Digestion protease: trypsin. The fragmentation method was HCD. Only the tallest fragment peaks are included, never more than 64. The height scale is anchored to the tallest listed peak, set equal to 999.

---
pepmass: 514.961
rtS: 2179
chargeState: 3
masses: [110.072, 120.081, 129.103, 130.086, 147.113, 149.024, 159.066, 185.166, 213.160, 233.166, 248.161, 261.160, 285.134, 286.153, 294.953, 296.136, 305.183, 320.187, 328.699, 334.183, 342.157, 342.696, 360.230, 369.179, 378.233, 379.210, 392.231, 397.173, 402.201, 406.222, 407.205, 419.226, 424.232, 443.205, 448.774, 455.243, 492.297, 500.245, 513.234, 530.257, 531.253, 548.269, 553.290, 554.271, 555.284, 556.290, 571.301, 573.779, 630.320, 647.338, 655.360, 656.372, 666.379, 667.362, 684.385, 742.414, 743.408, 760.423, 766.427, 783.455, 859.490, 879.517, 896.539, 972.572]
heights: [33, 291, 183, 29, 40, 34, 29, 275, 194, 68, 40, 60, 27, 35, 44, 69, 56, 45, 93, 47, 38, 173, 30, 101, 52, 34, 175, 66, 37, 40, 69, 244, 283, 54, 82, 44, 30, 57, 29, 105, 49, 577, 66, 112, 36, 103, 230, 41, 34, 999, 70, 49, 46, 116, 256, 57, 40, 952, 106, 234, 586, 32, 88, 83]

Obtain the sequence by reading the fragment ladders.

With m/z 514.961 and charge 3+, the precursor has a neutral mass of 1541.861 Da.

y series read C-terminus first; origin at water plus a proton (19.018):
y1 147.113: +128.095 = K
y2 248.161: +101.048 = T
y3 305.183: +57.022 = G
y4 419.226: +114.043 = N
y5 548.269: +129.043 = E
y6 647.338: +99.069 = V
y7 760.423: +113.085 = L/I
y8 859.490: +99.067 = V
y9 972.572: +113.082 = L/I
From the final y ion to the whole peptide (MH+): 570.30 = unidentified residues

Starting from a proton (1.007), the b series reads from the N-terminus:
b? 424.232: +423.225 = unidentified residues
b? 571.301: +147.069 = F
b? 684.385: +113.084 = L/I
b? 783.455: +99.070 = V
b? 896.539: +113.084 = L/I

Sequence with mass gaps: (423.225 Da)FLVLVENGTK. Leu and Ile weigh the same, so both are written L.

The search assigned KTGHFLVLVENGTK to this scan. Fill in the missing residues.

423.225 = KTGH (calculated 423.223)
Peptide mass: 1541.857 Da (calculated).

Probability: 99%
Peak identities: 647.338 y6, 760.423 y7, 859.490 y8, 548.269 y5, 120.081 imm(F), 424.232 b4, 185.166 internal LV-28, 684.385 b6, 419.226 y4, 783.455 b7, 571.301 b5, 213.160 internal LV, 129.103 y1-18, 392.231 b7^2+, 342.696 b6^2+, 667.362 b6-17, 554.271 b5-17, 766.427 b7-17, 530.257 y5-18, 896.539 b8, 972.572 y9, 448.774 b8^2+, 296.136 internal TGH, 407.205 b4-17, 233.166 internal FL-28, 553.290 b5-18, 261.160 internal FL, 742.414 y7-18, 305.183 y3, 443.205 internal TGHF, 334.183 b6-17^2+, 666.379 b6-18, 455.243 internal GHFL, 248.161 y2, 147.113 y1, 406.222 b4-18, 342.157 internal GHF, 402.201 y4-17, 286.153 b5^2+, 110.072 imm(H), 879.517 b8-17, 360.230 internal FLV, 130.086 y1-17, 285.134 internal HF